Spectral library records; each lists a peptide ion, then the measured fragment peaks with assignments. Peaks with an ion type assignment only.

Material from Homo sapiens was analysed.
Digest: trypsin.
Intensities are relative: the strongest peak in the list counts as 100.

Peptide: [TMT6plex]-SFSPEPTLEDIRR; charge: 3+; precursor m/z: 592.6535
102.055 | 2 = imm(E)
112.087 | 9 = imm(R-NH3)
120.081 | 16 = imm(F)
157.108 | 2 = y1-H2O
171.113 | 15 = internal-PT-CO
175.119 | 59 = y1
181.097 | 11 = internal-PT-H2O
199.108 | 15 = internal-PT
222.657 | 8 = y3++
227.102 | 11 = internal-PE
230.170 | 19 = whole tag
270.193 | 3 = internal-IR
317.204 | 14 = b1
331.222 | 2 = y2
358.160 | 3 = internal-LED
427.279 | 14 = y3-NH3
436.277 | 4 = a2
444.304 | 12 = y3
464.270 | 33 = b2
500.285 | 9 = y8++
523.309 | 15 = a3
533.292 | 27 = b3-H2O
542.307 | 4 = y4-NH3
551.303 | 100 = b3
556.264 | 4 = internal-PTLED
559.333 | 5 = y4
671.350 | 4 = y5-NH3
749.404 | 24 = a5
777.398 | 51 = b5
784.430 | 9 = y6-NH3
801.457 | 2 = y6
885.479 | 9 = y7-NH3
902.489 | 3 = y7
981.540 | 2 = y8-H2O
982.540 | 11 = y8-NH3
999.568 | 3 = y8
Estimated probability: 0.99

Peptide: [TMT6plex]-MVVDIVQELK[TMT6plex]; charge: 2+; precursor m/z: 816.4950
230.170 | 94 = whole tag
314.169 | 3 = internal-VVD
333.216 | 20 = a1
361.210 | 58 = b1
376.276 | 47 = y1
432.284 | 12 = a2
460.279 | 55 = b2
489.359 | 32 = y2
559.347 | 25 = b3
618.401 | 20 = y3
674.374 | 100 = b4
729.431 | 12 = y4-NH3
746.456 | 24 = y4
787.458 | 40 = b5
845.531 | 22 = y5
886.523 | 24 = b6
958.617 | 26 = y6
1014.584 | 15 = b7
1073.639 | 14 = y7
1115.634 | 4 = a8
1143.629 | 16 = b8
1172.708 | 16 = y8
1271.786 | 15 = y9
Estimated probability: 0.99

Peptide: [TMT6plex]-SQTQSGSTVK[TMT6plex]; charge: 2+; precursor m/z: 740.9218
230.170 | 100 = whole tag
289.208 | 12 = a1
317.202 | 28 = b1
376.275 | 63 = y1
417.267 | 14 = a2
427.252 | 3 = b2-H2O
445.261 | 32 = b2
475.346 | 16 = y2
518.314 | 13 = a3
546.307 | 18 = b3
576.391 | 13 = y3
646.384 | 9 = y4-NH3
663.425 | 7 = y4
674.371 | 20 = b4
720.450 | 22 = y5
761.394 | 16 = b5
807.475 | 27 = y6
818.423 | 5 = b6
905.452 | 17 = b7
918.508 | 4 = y7-NH3
978.507 | 4 = a8
988.495 | 11 = b8-H2O
1006.504 | 17 = b8
1036.585 | 7 = y8
1087.562 | 6 = b9-H2O
1105.578 | 12 = b9
1147.629 | 4 = y9-NH3
1164.625 | 4 = y9
Estimated probability: 0.99

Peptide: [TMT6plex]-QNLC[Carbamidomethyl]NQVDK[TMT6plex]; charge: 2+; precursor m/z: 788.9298
230.170 | 100 = whole tag
358.230 | 20 = b1
376.276 | 96 = y1
472.276 | 45 = b2
491.304 | 19 = y2
987.494 | 15 = b6
1201.567 | 15 = b8
Estimated probability: 0.99